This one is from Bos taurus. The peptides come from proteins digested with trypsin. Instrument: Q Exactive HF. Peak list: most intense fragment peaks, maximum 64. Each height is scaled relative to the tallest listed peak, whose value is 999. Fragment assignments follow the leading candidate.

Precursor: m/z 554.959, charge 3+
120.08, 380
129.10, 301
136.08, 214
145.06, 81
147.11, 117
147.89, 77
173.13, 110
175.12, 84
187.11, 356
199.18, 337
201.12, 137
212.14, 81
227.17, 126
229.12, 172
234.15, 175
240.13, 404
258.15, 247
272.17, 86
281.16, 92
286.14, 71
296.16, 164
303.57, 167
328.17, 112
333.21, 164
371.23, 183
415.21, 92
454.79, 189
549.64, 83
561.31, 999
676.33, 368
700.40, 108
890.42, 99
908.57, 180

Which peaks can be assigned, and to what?
147.11 → y1
234.15 → y2
333.21 → y3
561.31 → y5
281.16 → y5 2+
676.33 → y6
145.06 → b2
258.15 → b3
371.23 → b4
129.10 → y1-H2O
240.13 → b3-H2O
187.11 → internal VS
199.18 → internal LL-CO
201.12 → internal SL
227.17 → internal LL
229.12 → internal ID
328.17 → internal PMV

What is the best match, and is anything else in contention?
GSLLIDSSTIDPMVSK (0.99)